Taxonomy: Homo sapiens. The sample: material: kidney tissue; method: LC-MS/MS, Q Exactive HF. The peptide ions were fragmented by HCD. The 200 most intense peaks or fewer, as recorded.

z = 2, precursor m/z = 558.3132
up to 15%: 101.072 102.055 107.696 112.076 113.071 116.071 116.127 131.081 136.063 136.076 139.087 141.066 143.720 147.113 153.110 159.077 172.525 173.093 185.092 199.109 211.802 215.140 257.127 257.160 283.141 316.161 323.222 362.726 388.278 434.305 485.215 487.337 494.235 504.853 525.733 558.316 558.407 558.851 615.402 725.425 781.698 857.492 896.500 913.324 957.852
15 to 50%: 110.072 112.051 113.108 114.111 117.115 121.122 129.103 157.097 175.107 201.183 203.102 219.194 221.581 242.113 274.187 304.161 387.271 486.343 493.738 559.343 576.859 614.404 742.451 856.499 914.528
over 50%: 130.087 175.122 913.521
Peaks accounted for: 101.07 is Imm-Q | 131.08 is int TG-CO | 141.07 is int TG-H2O | 159.08 is int TG | 175.11 is a2 | 185.09 is b2-H2O | 203.10 is b2 | 242.11 is b3-H2O | 257.16 is y2-NH3 | 274.19 is y2 | 387.27 is y3 | 388.28 is y3 M+1 | 486.34 is y4 | 614.40 is y5 | 615.40 is y5 M+1 | 725.43 is y6-NH3 | 742.45 is y6 | 856.50 is y7 | 896.50 is y8-NH3 | 913.52 is y8 | 914.53 is y8 M+1
Top hit: TTGNQQVLVR, probability 0.99
Mods: none; Elemental formula: C46H82N16O16; Calculated mass: 1114.6095 Da; Mass error: +2.1 ppm; Neutral mass: 1114.612 Da; Order not shown by the fragments: V9-R10